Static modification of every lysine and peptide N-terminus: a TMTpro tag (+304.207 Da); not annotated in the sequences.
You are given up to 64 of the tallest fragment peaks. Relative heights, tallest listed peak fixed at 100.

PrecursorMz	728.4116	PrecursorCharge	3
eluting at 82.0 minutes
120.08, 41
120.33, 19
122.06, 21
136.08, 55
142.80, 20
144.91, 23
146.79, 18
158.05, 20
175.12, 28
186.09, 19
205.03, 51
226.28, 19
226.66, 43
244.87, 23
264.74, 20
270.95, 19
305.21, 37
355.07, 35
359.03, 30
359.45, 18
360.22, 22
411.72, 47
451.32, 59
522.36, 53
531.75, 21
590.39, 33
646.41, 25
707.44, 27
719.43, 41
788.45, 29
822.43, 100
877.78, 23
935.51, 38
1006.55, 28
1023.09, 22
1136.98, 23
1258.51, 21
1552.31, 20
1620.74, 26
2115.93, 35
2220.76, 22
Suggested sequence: TIAECLADELINAAK
Confidence in the match: 99%
Molecular formula: C83[13C]14H165N19[15N]4O30S
Calculated monoisotopic mass: 2182.2165 Da
Cleavages seen: 8 of 14
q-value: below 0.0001
Protein match: Small ribosomal subunit protein uS7 (RPS5, P46782)
Location: 168-182
Residues the ladder does not order: T1-A3, D8-I11, N12-A13
Peak identities:
ion	m/z
y1	451.32
y2	522.36
y4	707.44
b3	590.39
b4	719.43
b5	822.43
b6	935.51
b7	1006.55
whole tag	305.21

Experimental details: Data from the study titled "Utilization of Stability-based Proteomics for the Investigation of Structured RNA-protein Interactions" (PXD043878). Taxon: Homo sapiens. Conditions of this sample: strain: LNCaP; material: nuclear lysate. Peptides were produced with trypsin as the protease. The peptide ions were fragmented by HCD; the mass spectrometer was Orbitrap Exploris 480.